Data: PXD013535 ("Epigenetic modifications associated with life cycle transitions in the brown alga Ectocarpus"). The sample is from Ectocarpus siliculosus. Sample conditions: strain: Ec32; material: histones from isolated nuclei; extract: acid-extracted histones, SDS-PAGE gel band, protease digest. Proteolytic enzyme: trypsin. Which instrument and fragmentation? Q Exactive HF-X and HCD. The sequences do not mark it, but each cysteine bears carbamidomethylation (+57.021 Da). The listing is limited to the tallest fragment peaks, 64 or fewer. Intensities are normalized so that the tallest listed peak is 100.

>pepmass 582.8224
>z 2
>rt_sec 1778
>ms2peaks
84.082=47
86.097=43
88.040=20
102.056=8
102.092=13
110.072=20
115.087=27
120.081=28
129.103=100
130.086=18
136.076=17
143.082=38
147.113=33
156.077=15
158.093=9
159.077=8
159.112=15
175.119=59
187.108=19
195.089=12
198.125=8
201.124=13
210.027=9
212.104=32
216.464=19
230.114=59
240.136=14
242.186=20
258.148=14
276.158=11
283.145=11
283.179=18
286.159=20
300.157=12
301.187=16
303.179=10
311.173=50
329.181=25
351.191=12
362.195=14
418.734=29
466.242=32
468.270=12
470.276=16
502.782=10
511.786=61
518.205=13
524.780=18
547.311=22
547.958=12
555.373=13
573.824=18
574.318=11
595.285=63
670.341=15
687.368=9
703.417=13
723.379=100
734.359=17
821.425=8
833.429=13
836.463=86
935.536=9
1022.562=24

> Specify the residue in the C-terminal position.
Arginine (R)

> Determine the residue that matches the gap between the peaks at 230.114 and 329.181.
Difference 99.067, in line with valine (V) (residue mass 99.068).

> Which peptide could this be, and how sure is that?
AASVLKEYGAR [0.99]

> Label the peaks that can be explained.
175.119 (y1) | 303.179 (y3) | 466.242 (y4) | 595.285 (y5) | 723.379 (y6) | 362.195 (y6++) | 836.463 (y7) | 418.734 (y7++) | 935.536 (y8) | 468.270 (y8++) | 1022.562 (y9) | 511.786 (y9++) | 547.311 (y10++) | 143.082 (b2) | 230.114 (b3) | 329.181 (b4) | 158.093 (y1-NH3) | 502.782 (y9-H2O++) | 212.104 (b3-H2O) | 311.173 (b4-H2O) | 115.087 (a2) | 301.187 (a4) | 573.824 (precursor-H2O++) | 159.077 (internal AS) | 159.112 (internal SV-CO) | 187.108 (internal SV) | 240.136 (internal KE-H2O) | 242.186 (internal LK) | 258.148 (internal KE) | 84.082 (imm K-NH3) | 86.097 (imm L/I) | 102.056 (imm E) | 136.076 (imm Y)

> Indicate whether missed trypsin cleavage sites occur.
Uncut after K6; total 1.

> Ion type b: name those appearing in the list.
b2, b3 and b4.

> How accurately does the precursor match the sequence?
With a calculated m/z of 582.8222, the error comes to +0.3 ppm.